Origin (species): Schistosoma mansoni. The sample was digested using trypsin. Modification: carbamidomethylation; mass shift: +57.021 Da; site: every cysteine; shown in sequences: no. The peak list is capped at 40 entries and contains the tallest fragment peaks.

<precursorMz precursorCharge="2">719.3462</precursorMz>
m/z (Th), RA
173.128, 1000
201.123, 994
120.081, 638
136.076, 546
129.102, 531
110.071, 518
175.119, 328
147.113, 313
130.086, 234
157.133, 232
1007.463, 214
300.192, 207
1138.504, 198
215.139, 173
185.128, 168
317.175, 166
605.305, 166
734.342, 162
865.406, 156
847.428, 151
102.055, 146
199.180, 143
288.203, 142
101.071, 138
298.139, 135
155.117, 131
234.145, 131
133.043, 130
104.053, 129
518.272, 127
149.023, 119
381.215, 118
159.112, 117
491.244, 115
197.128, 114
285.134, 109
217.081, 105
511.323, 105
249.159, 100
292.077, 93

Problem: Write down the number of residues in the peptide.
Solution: Length: 12 residues.

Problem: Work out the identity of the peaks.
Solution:
* 173.128 = a2
* 201.123 = b2
* 120.081 = imm. F
* 129.102 = y1-H2O
* 110.071 = imm. H
* 147.113 = y1
* 130.086 = y1-NH3
* 1007.463 = y8
* 300.192 = b3
* 1138.504 = y9
* 605.305 = y5
* 734.342 = y6
* 847.428 = y7
* 102.055 = imm. E
* 234.145 = y2
* 133.043 = imm. C(cam)
* 104.053 = imm. M
* 518.272 = y4
* 381.215 = y3
* 285.134 = internal HF
* 217.081 = internal ES
* 292.077 = internal MC

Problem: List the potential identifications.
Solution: SLVMCIESHFSK
Estimated confidence: 0.99

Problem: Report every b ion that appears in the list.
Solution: b2 and b3.

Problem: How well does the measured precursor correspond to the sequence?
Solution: Calc. m/z 719.3469, error -0.9 ppm.

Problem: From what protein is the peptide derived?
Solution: F-actin-capping protein subunit alpha (G4LVU9), residues 158 to 169.